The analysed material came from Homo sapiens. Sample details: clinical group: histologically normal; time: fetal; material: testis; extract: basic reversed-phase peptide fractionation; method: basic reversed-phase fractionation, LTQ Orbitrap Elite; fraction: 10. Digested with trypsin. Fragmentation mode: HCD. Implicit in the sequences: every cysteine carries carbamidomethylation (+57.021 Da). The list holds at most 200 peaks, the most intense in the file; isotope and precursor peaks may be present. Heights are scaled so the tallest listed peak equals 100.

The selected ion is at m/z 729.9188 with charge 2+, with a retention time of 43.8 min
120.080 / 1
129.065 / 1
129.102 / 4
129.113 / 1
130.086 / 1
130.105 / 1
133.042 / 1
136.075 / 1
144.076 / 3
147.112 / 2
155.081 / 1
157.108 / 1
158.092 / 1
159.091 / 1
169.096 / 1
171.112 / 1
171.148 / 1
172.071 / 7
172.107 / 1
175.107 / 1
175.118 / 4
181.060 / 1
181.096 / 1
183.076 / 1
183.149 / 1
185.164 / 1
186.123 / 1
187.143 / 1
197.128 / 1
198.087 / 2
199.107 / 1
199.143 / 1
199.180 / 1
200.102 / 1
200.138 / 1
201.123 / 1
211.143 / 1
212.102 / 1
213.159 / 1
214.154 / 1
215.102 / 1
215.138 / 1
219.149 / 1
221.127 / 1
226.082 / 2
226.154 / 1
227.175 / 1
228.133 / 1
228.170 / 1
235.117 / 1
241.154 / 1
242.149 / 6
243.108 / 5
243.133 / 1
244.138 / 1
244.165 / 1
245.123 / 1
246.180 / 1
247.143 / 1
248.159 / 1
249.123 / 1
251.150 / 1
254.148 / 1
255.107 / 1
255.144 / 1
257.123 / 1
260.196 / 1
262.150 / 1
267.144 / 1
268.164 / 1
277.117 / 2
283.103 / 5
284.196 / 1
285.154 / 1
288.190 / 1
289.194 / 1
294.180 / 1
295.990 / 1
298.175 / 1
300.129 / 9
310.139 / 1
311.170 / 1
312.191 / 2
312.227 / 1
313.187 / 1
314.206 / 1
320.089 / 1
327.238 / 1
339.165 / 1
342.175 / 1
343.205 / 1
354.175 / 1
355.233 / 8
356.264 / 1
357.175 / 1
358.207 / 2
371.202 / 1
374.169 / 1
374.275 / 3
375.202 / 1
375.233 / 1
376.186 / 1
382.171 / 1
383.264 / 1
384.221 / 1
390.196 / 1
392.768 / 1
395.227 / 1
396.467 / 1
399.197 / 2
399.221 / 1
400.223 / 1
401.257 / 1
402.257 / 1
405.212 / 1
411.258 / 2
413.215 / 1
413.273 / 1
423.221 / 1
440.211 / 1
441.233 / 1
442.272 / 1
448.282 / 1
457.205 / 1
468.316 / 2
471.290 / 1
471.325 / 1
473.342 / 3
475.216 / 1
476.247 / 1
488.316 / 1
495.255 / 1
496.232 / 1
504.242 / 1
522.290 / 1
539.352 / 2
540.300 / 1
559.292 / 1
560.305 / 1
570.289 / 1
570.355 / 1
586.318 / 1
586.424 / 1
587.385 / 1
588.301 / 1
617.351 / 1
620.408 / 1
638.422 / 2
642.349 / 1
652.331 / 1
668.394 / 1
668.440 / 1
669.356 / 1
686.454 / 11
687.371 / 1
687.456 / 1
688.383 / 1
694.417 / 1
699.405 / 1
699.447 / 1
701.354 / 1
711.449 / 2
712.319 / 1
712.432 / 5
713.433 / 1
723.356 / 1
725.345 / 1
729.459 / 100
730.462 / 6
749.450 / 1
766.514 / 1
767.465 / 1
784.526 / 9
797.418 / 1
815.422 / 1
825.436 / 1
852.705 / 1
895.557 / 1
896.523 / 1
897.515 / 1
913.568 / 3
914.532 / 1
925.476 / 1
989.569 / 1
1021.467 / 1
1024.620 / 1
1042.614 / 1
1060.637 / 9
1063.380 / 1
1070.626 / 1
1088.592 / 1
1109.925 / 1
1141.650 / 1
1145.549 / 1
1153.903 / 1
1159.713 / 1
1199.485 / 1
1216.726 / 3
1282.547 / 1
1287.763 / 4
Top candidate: (carb)-QAGVFEPTIVKVK (0.99)
Modified residues: carbamylation on the N-terminus | Bonds covered: 11 of 12 | From protein: T-complex protein 1 subunit alpha (TCP1, P17987) | Residues: 500-512 | Residues whose order the peaks leave open: P7-T8
Interpreted peaks: 120.080 imm F, 129.065 int AG, 129.102 y1-H2O, 130.086 y1-NH3, 130.105 y1-H2O iso1, 144.076 a1, 147.112 y1, 171.112 int PT-CO, 172.071 b1, 181.096 int PT-H2O, 185.164 int IV-CO, 187.143 int TI-CO, 197.128 int TI-H2O, 199.107 int PT, 213.159 int IV, 215.138 int TI, 219.149 int VF-CO, 226.082 b2-NH3, 228.133 int AGV, 228.170 y2-H2O, 243.108 b2, 246.180 y2, 247.143 int VF, 249.123 int FE-CO, 277.117 int FE, 283.103 b3-NH3, 294.180 int PTI-H2O, 300.129 b3, 312.191 int PTI, 314.206 int TIV, 327.238 int VKV, 356.264 y3-H2O, 371.202 a4, 374.169 int FEP, 374.275 y3, 375.202 int AGVF, 376.186 int VFE, 382.171 b4-NH3, 392.768 y7^2, 399.197 b4, 411.258 int PTIV, 441.233 int EPTI, 448.282 y8-H2O^2, 473.342 y4, 475.216 int FEPT, 539.352 int PTIVK, 586.424 y5, 638.422 int PTIVKV, 766.514 y7-H2O, 784.526 y7, 895.557 y8-H2O, 913.568 y8, 1060.637 y9, 1159.713 y10, 1216.726 y11, 1287.763 y12